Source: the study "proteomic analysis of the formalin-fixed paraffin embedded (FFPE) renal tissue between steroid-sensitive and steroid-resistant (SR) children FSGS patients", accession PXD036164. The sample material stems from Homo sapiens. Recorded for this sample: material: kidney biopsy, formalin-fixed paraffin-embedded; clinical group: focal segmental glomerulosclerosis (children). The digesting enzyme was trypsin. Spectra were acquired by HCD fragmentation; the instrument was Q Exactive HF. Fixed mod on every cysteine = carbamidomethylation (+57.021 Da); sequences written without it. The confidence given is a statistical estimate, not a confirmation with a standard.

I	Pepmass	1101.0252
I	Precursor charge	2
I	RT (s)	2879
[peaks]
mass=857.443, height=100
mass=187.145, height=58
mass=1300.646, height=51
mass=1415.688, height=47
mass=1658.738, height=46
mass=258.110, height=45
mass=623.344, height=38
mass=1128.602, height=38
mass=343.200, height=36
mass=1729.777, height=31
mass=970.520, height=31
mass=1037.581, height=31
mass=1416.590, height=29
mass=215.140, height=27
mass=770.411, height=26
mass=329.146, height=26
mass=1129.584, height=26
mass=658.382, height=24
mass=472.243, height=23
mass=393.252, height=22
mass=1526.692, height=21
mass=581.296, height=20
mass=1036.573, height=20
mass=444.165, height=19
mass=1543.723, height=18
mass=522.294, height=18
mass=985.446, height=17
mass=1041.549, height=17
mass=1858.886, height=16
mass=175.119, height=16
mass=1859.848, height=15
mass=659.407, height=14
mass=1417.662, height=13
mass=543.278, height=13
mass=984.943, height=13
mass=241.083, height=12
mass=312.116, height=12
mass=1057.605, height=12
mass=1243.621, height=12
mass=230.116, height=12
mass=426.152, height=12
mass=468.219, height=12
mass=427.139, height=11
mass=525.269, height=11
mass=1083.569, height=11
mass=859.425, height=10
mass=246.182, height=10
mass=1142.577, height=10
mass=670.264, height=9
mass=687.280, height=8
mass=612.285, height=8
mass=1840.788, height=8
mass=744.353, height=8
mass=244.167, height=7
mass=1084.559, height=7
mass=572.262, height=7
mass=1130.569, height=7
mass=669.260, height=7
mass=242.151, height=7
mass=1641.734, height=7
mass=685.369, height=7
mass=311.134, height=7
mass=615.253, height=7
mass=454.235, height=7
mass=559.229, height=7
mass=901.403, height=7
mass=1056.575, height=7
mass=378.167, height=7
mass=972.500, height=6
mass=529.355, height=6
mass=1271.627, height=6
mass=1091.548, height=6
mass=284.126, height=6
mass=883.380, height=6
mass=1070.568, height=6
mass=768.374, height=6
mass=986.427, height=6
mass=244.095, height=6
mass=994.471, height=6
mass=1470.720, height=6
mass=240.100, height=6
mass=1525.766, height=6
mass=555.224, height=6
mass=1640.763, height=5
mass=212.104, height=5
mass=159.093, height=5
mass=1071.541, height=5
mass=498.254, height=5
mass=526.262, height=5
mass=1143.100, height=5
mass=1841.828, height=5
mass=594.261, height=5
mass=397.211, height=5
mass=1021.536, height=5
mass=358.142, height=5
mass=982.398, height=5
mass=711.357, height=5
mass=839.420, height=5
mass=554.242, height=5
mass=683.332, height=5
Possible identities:
1. TIQEADQDGDSAISFTEFVK [0.99]
Mods: none
Molecular formula: C95H145N23O37
Share of listed intensity explained: 60%
Order not shown by the fragments: T1-I2, V19-K20
Fragment assignments:
| m/z | ion |
|---|---|
| 857.44 | y7 |
| 187.15 | a2 |
| 1300.65 | y12 |
| 1415.69 | y13 |
| 1658.74 | y15 |
| 258.11 | internal QE |
| 623.34 | y5 |
| 1128.60 | y10 |
| 343.20 | b3 |
| 1729.78 | y16 |
| 970.52 | y8 |
| 215.14 | b2 |
| 770.41 | y6 |
| 329.15 | internal QEA |
| 472.24 | b4 |
| 393.25 | y3 |
| 1526.69 | y14-NH3 |
| 1543.72 | y14 |
| 522.29 | y4 |
| 985.45 | y18-NH3++ |
| 1041.55 | y9 |
| 543.28 | b5 |
| 984.94 | y18-H2O++ |
| 1243.62 | y11 |
| 230.12 | internal QE-CO |
| 525.27 | b5-H2O |
| 246.18 | y2 |
| 242.15 | internal IQ |
| 1641.73 | y15-NH3 |
| 311.13 | internal QEA-H2O |
| 454.24 | b4-H2O |
| 901.40 | b8 |
| 378.17 | internal FTE |
| 883.38 | b8-H2O |
| 244.10 | internal DQ |
| 240.10 | internal QE-H2O |
| 1640.76 | y15-H2O |
| 1841.83 | y17-NH3 |
| 839.42 | y7-H2O |